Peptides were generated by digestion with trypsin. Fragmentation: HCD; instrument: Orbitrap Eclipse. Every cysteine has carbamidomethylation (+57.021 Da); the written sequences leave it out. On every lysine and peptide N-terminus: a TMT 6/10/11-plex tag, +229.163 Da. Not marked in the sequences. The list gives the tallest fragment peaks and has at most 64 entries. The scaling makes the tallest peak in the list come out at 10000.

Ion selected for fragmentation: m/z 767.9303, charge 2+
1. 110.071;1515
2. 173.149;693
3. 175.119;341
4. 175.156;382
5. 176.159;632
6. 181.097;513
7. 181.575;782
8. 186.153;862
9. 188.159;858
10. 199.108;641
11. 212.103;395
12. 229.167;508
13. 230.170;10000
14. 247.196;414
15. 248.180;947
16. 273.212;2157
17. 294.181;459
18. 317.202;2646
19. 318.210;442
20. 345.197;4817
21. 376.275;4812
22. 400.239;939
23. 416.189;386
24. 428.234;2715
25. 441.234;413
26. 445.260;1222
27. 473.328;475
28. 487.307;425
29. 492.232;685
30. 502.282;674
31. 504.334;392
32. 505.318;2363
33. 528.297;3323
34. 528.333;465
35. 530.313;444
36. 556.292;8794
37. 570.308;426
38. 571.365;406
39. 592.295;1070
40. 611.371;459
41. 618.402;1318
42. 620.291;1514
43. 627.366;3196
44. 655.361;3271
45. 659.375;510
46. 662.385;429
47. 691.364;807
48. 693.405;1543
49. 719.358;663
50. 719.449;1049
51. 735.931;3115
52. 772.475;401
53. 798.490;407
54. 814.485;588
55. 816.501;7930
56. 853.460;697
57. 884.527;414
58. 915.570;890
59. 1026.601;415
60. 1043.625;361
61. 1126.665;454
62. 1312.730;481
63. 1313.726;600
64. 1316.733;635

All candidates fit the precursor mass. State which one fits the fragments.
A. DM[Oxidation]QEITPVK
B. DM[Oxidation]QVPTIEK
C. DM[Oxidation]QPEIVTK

B, that is, DM[Oxidation]QVPTIEK.

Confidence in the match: secure
What each peak is: 230.17 -> cleaved tag, 556.29 -> b3-CH4SO, 816.50 -> y5, 345.20 -> b1, 376.28 -> y1, 655.36 -> b4-CH4SO, 735.93 -> parent-CH4SO^2, 428.23 -> b2-CH4SO, 317.20 -> a1, 505.32 -> y2, 620.29 -> b3, 618.40 -> y3, 592.30 -> a3, 719.45 -> y4, 400.24 -> y5-NH3^2, 915.57 -> y6, 691.36 -> a4, 853.46 -> b6-CH4SO, 492.23 -> b2, 719.36 -> b4, 1126.67 -> y8-CH4SO, 487.31 -> y2-H2O, 1026.60 -> y7-NH3, 441.23 -> internal-PTIE, 798.49 -> y5-H2O, 1043.63 -> y7